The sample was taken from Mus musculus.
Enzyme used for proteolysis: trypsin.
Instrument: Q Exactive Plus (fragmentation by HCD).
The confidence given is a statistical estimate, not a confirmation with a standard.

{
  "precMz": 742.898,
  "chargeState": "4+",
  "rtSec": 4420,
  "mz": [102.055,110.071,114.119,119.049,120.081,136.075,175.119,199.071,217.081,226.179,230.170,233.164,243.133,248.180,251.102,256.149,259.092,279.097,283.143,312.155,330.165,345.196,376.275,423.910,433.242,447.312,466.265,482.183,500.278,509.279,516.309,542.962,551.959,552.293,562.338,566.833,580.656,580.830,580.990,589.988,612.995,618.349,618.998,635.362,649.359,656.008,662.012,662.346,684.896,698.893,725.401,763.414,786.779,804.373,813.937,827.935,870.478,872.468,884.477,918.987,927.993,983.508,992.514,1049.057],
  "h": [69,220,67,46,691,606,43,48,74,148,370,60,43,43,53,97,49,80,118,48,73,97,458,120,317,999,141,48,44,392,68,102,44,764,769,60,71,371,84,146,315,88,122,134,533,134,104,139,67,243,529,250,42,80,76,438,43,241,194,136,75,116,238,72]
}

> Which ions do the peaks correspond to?
376.28 y1 +K[+229.1629]
447.31 y2 +A
562.34 y3 +D
725.40 y4 +Y
872.47 y5 +F
345.20 b1 +[+229.1629]-D
516.31 b5++
580.83 b6++ +E
649.36 b7++ +H
433.24 b7+++
698.89 b8++ +V
466.27 b8+++
763.41 b9++ +E
509.28 b9+++
827.94 b10++ +E
552.29 b10+++
884.48 b11++ +I
589.99 b11+++
927.99 b12++ +S
619.00 b12+++
992.51 b13++ +E
662.01 b13+++
1049.06 b14++ +L
918.99 b12-H2O++
983.51 b13-H2O++
199.07 internal-SE-H2O
217.08 internal-SE
243.13 internal-IE
251.10 internal-YD-CO
259.09 internal-EE
279.10 internal-YD
312.16 internal-SIE-H2O
330.17 internal-SIE
102.06 E immonium
110.07 H immonium
120.08 F immonium
136.08 Y immonium
230.17 intact tag
662.35 b13+++ M+1

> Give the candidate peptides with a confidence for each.
[+229.1629]-DSIEK[+229.1629]EHVEEISELFYDAK[+229.1629] (prob. 99%)

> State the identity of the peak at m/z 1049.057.
The signal at m/z 1049.057 corresponds to b14++, namely the first 14 residues (DSIEKEHVEEISEL), charge 2+.

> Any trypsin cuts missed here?
1 missed: after K5.